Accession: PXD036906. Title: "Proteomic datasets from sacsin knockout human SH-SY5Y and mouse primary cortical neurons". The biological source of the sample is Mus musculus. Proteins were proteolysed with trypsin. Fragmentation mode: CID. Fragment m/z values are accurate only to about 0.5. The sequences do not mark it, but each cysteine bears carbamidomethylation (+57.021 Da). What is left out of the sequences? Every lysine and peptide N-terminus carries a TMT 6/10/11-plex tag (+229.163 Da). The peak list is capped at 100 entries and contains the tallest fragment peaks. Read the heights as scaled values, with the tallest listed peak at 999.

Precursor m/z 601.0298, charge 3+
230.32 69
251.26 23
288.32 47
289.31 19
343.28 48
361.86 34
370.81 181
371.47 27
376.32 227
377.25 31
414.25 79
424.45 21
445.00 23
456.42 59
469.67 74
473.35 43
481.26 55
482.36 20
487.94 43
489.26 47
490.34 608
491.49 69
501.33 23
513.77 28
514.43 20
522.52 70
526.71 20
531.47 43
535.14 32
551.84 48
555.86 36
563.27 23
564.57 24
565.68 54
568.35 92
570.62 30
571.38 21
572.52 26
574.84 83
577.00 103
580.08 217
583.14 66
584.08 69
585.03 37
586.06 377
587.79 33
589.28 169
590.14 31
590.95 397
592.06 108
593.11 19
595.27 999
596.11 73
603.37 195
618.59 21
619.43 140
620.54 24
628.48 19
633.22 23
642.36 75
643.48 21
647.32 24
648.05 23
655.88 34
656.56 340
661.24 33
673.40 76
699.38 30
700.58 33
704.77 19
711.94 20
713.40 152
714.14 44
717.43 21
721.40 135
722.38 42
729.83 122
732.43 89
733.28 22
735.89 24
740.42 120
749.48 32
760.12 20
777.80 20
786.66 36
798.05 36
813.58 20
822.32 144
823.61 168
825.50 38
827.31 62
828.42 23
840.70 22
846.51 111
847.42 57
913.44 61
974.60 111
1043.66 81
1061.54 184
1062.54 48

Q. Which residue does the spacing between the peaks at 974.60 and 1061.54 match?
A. The residue matching the gap of 86.94 is serine (S), residue mass 87.03.

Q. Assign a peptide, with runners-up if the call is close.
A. IIYLNQSHLNK (prob. 99%)

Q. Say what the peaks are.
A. 343.28 b1 | 370.81 y4^2 | 376.32 y1 | 377.25 y1 iso1 | 414.25 y5^2 | 456.42 b2 | 490.34 y2 | 491.49 y2 iso1 | 590.95 b8-H2O^2 | 595.27 prec-H2O^3 | 603.37 y3 | 619.43 b3 | 620.54 b3 iso1 | 656.56 b9^2 | 673.40 y9^2 | 713.40 b10^2 | 721.40 y10-NH3^2 or y10-H2O^2 | 729.83 y10^2 | 732.43 b4 | 733.28 b4 iso1 | 740.42 y4 | 846.51 b5 | 847.42 b5 iso1 | 974.60 b6 | 1043.66 b7-H2O | 1061.54 b7 | 1062.54 b7 iso1

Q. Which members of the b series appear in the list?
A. b1, b2, b3, b4, b5, b6, b7, b9 and b10.

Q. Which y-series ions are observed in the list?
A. y1, y2, y3, y4, y5, y9 and y10.

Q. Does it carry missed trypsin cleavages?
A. No site was missed.

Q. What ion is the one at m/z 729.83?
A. m/z 729.83 = y10^2; the last 10 residues (IYLNQSHLNK), charge 2+.